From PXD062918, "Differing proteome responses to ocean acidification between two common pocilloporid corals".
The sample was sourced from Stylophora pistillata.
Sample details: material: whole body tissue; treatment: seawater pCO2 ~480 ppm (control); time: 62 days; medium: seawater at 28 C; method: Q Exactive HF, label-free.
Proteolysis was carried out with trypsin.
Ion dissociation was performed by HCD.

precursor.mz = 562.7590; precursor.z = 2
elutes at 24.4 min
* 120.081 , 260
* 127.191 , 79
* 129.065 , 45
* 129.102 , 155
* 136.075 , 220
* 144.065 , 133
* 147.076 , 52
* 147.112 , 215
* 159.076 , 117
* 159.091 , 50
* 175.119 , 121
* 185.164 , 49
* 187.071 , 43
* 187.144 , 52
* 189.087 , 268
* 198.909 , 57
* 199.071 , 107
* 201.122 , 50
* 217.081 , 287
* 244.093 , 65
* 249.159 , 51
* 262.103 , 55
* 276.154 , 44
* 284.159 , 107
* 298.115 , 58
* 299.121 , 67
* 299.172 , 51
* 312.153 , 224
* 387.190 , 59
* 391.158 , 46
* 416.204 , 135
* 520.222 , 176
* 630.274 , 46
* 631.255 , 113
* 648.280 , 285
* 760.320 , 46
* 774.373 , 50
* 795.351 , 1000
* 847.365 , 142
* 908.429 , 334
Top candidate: DTIFQDEEK [0.99]
Mods: none; Calculated monoisotopic mass: 1123.5033 Da; Precursor mass error: +0.1 ppm; Matched intensity: 67%; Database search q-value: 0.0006; Source protein: ADP-ribosylation factor-binding protein GGA1 (GGA1, A0A2B4RHJ9); Protein positions: 129-137; Protein's organism: Stylophora pistillata; Order not fixed by the main ion series: D1-T2, D6-E7
Fragment assignments: 147.112 y1, 276.154 y2, 520.222 y4, 648.280 y5, 795.351 y6, 908.429 y7, 217.081 b2, 129.102 y1-18, 387.190 y3-18, 630.274 y5-18, 631.255 y5-17, 199.071 b2-18, 312.153 b3-18, 189.087 a2, 244.093 internal QD, 391.158 internal FQD, 120.081 immonium F